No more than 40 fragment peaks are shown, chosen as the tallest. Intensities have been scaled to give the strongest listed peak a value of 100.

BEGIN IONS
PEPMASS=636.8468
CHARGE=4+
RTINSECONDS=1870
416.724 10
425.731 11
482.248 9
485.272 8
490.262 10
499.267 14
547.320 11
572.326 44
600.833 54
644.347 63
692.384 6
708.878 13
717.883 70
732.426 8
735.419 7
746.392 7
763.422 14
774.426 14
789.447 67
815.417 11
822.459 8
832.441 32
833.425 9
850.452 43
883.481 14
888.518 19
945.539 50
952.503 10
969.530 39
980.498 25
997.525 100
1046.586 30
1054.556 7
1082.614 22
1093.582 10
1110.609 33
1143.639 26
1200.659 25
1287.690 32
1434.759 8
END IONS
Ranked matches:
- NPNRPIASFIFSGPTGVGK(+57.02)SELAK 60%
- NPNRPIASFIFSGPTGVGKSE(+57.02)LAK 10%
- none of these 30%
Localization is not certain.
Interpreted peaks under the best match: b8-18^2+ (416.724), b8^2+ (425.731), b4 (482.248), b9-18^2+ (490.262), b9^2+ (499.267), y11^2+ (572.326), y12^2+ (600.833), y13^2+ (644.347), b6 (692.384), y14-18^2+ (708.878), y14^2+ (717.883), y6 (732.426), b7-17 (746.392), b7 (763.422), y15^2+ (774.426), y7 (789.447), a8 (822.459), b8-18 (832.441), b8-17 (833.425), b8 (850.452), y8 (888.518), y9 (945.539), a9 (969.530), b9-17 (980.498), b9 (997.525), y10 (1046.586), a10 (1082.614), b10-17 (1093.582), b10 (1110.609), y11 (1143.639), y12 (1200.659), y13 (1287.690), y14 (1434.759)

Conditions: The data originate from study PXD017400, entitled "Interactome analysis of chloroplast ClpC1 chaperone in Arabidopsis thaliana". The biological source of the sample is Arabidopsis thaliana. Sample details: material: rosette leaf, StrepTactin affinity eluate. The enzyme used for digestion was trypsin. The experiment used Q Exactive as its mass spectrometer.